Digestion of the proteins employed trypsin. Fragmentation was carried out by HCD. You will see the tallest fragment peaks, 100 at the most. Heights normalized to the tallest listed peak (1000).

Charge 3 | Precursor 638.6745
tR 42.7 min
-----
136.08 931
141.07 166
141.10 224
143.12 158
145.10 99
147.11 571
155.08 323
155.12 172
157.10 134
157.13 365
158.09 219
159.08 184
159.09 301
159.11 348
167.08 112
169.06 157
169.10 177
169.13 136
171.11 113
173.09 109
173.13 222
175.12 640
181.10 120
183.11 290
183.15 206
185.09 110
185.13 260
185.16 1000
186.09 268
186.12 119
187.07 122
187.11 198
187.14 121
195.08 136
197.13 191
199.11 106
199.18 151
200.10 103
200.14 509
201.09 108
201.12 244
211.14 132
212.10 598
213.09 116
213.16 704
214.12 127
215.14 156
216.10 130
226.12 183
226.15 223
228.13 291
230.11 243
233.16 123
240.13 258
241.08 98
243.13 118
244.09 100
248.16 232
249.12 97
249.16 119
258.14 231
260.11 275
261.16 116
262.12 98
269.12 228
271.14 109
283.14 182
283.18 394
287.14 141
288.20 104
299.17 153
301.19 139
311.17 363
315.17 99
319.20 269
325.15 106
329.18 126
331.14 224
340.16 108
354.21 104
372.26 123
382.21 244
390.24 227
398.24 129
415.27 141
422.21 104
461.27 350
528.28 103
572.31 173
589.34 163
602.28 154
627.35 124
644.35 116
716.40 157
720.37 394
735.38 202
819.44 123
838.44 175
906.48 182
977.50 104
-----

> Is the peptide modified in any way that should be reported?
No, there is none to report.

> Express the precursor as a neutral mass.
Result 1913.002 Da; calc: (m/z − 1.00728) × 3.

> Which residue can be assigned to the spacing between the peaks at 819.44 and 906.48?
The residue matching the gap of 87.04 is serine (S), residue mass 87.03.

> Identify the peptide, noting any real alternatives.
1. VLGQTQPGGVASVMQAAATK, probability 0.99

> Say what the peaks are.
- 185.16: a2
- 213.16: b2
- 212.10: int PGG
- 147.11: y1
- 720.37: y7
- 311.17: int PGGV
- 461.27: y5
- 228.13: int GVA
- 319.20: y3
- 240.13: int VAS-18
- 382.21: int PGGVA
- 248.16: y2
- 258.14: int VAS
- 269.12: int GQT-18
- 390.24: y4
- 331.14: int MQA
- 187.11: y4-17(2+)
- 283.14: int QPG
- 906.48: y9
- 838.44: b9
- 572.31: y6-17
- 589.34: y6
- 299.17: int LGQ
- 287.14: int GQT
- 301.19: y3-18
- 398.24: b4
- 214.12: int GGV
- 627.35: b6
- 819.44: y8
- 271.14: int QAA
- 340.16: int QPGG
- 977.50: y10
- 315.17: int GVAS

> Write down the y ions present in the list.
y1, y2, y3, y4, y5, y6, y7, y8, y9 and y10.

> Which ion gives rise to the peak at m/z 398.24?
m/z 398.24 is labelled b4, which refers to the first 4 residues (VLGQ), charge 1+.

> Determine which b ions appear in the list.
b2, b4, b6 and b9.

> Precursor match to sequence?
Calculated m/z: 638.6753; error: -1.2 ppm.